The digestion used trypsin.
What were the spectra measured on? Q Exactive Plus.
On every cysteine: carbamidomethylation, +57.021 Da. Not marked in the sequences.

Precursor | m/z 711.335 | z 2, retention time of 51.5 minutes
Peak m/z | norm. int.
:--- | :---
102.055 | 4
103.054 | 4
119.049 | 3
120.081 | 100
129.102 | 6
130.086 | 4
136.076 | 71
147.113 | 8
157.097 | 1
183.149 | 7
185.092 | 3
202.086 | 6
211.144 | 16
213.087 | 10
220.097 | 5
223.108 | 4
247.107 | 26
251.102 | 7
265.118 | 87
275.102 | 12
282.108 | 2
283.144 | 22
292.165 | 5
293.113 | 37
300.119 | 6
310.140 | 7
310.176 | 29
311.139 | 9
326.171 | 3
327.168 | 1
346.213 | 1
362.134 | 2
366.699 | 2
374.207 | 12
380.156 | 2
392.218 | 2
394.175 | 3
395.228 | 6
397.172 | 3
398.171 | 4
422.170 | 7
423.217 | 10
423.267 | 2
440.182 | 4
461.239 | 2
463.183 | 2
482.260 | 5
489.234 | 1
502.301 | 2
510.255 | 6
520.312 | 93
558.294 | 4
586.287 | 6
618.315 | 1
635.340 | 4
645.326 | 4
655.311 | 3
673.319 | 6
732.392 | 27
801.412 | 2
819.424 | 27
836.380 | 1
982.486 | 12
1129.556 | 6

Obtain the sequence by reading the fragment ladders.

Given a precursor m/z of 711.335 and a charge of 2+, the neutral mass equals 1420.655 Da.

y-ion series, C-terminus onward, starting at 19.018 (water plus a proton):
y1 147.113: +128.095 = K
y2 310.176: +163.063 = Y
y4 520.312: +210.136 = a gap, perhaps L/I + P
y5 635.340: +115.028 = D
y6 732.392: +97.052 = P
y7 819.424: +87.032 = S
y8 982.486: +163.062 = Y
y9 1129.556: +147.070 = F
Last y ion to whole peptide (MH+): 292.11 = a gap, perhaps E + Y

Start at 1.007 (a proton) and follow the b series from the N-terminus:
b2 293.113: +292.106 = a gap, perhaps E + Y
b3 440.182: +147.069 = F

From these steps alone: [gap 292.106]FYSPD[gap 210.136]YK.

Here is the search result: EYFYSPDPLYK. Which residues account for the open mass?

Gap 292.106 -> EY (292.106)
Gap 210.136 -> PL (210.137)
Whole peptide: calculated 1420.655 Da, measured 1420.655.

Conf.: near certain, 99%
Fragment matches: 102.055 [a1] | 120.081 [Imm-F] | 129.102 [y1-H2O] | 130.086 [y1-NH3] | 136.076 [Imm-Y] | 147.113 [y1] | 157.097 [internal SP-CO] | 183.149 [internal PL-CO] | 185.092 [internal SP] | 211.144 [internal PL] | 213.087 [internal PD] | 223.108 [internal YS-CO] | 251.102 [internal YS] | 265.118 [a2] | 275.102 [b2-H2O] | 282.108 [internal SPD-H2O] | 283.144 [internal YF-CO] | 292.165 [y2-H2O] | 293.113 [b2] | 300.119 [internal SPD] | 310.140 [internal PDP] | 310.176 [y2] | 311.139 [internal YF] | 326.171 [internal DPL] | 366.699 [y6^2+] | 374.207 [internal PLY] | 397.172 [internal SPDP] | 398.171 [internal FYS] | 422.170 [b3-H2O] | 440.182 [b3] | 463.183 [internal YSPD] | 489.234 [internal DPLY] | 502.301 [y4-H2O] | 520.312 [y4] | 586.287 [internal PDPLY] | 618.315 [y5-NH3] | 635.340 [y5] | 732.392 [y6] | 801.412 [y7-H2O] | 819.424 [y7] | 982.486 [y8] | 1129.556 [y9]